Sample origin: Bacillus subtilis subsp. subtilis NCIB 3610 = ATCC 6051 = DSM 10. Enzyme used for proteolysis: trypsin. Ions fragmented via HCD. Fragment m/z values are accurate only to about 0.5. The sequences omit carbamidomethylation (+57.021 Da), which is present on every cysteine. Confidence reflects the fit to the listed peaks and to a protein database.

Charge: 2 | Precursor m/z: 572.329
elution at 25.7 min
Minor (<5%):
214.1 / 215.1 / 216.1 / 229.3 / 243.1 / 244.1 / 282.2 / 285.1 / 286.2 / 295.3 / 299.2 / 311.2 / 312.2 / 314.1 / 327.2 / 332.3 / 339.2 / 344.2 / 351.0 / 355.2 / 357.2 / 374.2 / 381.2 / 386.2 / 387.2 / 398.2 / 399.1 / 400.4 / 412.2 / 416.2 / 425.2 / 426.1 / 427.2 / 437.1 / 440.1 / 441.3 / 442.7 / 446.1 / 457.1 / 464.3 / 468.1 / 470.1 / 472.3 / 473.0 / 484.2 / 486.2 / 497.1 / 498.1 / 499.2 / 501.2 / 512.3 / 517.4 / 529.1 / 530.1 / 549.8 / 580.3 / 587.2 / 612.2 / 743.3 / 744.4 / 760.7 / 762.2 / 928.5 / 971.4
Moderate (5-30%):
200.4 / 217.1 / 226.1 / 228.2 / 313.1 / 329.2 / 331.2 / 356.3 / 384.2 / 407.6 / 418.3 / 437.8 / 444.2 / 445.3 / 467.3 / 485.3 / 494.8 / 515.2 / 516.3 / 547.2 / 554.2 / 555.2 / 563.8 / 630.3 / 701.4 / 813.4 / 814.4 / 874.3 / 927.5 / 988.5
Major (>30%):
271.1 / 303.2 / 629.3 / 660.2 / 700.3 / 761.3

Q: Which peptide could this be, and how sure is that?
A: DTNLALAAAKR - 0.99

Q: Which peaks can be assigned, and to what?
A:
m/z 217.1: b2
m/z 303.2: y2
m/z 313.1: b3-H2O
m/z 331.2: b3
m/z 356.3: y3-H2O
m/z 374.2: y3
m/z 416.2: a4
m/z 426.1: b4-H2O
m/z 444.2: b4
m/z 445.3: y4
m/z 446.1: y4 isotope
m/z 515.2: b5
m/z 516.3: y5
m/z 517.4: y5 isotope
m/z 629.3: y6
m/z 630.3: y6 isotope
m/z 700.3: y7
m/z 701.4: y7 isotope
m/z 813.4: y8
m/z 927.5: y9
m/z 928.5: y9 isotope

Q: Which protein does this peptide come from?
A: Uncharacterized oxidoreductase YfjR (yfjR, O34969), residues 240 to 250.

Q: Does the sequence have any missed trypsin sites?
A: The enzyme failed to cut after K10, giving a count of 1.

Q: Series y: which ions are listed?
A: y2, y3, y4, y5, y6, y7, y8 and y9.